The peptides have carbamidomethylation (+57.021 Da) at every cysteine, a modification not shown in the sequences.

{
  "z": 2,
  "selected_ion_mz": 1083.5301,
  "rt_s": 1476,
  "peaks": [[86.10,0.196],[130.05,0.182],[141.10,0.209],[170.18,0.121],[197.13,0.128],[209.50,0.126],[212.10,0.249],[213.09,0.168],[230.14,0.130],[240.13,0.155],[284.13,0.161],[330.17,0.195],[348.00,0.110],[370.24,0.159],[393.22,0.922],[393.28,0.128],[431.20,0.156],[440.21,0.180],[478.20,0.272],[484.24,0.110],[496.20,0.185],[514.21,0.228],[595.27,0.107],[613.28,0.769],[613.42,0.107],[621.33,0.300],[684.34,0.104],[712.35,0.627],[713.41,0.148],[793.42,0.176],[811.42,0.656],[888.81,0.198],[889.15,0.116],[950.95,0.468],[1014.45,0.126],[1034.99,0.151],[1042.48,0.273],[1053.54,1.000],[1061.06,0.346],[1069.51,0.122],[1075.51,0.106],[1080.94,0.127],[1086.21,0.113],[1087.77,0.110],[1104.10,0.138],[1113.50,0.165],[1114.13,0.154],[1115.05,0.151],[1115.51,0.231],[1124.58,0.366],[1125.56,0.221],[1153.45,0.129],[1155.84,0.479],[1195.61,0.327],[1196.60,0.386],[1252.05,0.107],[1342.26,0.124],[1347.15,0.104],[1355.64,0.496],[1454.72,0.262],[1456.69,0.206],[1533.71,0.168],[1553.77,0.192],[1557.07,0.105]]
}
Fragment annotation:
ion	m/z
y3 +FAR	393.22
y5 +ID	621.33
y9	1053.54
y10 +A	1124.58
y11 +A	1195.61
y12 +C	1355.64
y14 +VV	1553.77
b2 +VP	197.13
b5 +ADT	484.24
b6 +E	613.28
b7 +V	712.35
b8 +V	811.42
b10 +CA	1042.48
b6-H2O	595.27
internal AAP	240.13
internal PAD	284.13
internal PADTE	514.21
imm L/I	86.10
Best match: VPADTEVVCAAPTAYIDFAR
Assignment confidence: very high, 99%
Formula: C96H148N24O31S
Taxon: Equus caballus
Measured neutral mass: 2165.046 Da

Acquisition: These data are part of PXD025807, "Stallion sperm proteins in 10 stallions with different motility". This one is from Equus caballus. Experimental condition: material: spermatozoa; method: reversed-phase UHPLC, positive ESI, Q-TOF, auto MS/MS, label-free. Protein cleavage by trypsin. Fragmentation was carried out by CID.